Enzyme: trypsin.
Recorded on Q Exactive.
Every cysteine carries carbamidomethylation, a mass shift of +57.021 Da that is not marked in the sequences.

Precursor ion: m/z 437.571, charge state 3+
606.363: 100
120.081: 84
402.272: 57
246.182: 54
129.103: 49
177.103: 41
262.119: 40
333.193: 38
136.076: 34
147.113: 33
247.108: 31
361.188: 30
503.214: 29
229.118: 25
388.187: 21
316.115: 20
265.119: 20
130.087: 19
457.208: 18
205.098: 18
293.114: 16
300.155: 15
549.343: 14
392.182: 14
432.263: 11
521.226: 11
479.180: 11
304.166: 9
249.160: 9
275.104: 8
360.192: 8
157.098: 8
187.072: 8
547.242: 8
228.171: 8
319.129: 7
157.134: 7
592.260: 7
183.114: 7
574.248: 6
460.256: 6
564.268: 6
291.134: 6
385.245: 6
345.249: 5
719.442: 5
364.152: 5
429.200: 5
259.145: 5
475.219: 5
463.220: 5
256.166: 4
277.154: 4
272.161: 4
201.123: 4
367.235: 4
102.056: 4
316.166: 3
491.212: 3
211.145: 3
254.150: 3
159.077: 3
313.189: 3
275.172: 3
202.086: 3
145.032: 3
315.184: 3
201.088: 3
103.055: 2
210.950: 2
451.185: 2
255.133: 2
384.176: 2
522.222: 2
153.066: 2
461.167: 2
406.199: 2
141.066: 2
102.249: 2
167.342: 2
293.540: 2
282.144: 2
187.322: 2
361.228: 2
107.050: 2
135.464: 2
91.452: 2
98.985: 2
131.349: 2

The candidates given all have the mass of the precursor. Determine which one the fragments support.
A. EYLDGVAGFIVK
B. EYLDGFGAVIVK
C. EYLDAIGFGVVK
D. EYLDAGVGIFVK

Answer: C
Compare the matched b and y ions: 6 for A, 6 for B, 12 for C and 7 for D.

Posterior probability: 0.99
Explained peaks:
  147.113 y1
  246.182 y2
  345.249 y3
  402.272 y4
  549.343 y5
  275.172 y5^2
  606.363 y6
  719.442 y7
  293.114 b2
  406.199 b3
  521.226 b4
  592.260 b5
  129.103 y1-H2O
  130.087 y1-NH3
  228.171 y2-H2O
  385.245 y4-NH3
  275.104 b2-H2O
  388.187 b3-H2O
  503.214 b4-H2O
  574.248 b5-H2O
  102.056 a1
  265.119 a2
  564.268 a5
  157.098 int(GV)
  159.077 int(DA-CO)
  177.103 int(GF-CO)
  187.072 int(DA)
  201.123 int(LD-CO)
  205.098 int(GF)
  229.118 int(LD)
  249.160 int(YL-CO)
  256.166 int(GVV)
  262.119 int(GFG)
  277.154 int(YL)
  300.155 int(LDA)
  304.166 int(FGV)
  361.188 int(GFGV)
  392.182 int(YLD)
  463.220 int(YLDA)
  120.081 Imm-F
  136.076 Imm-Y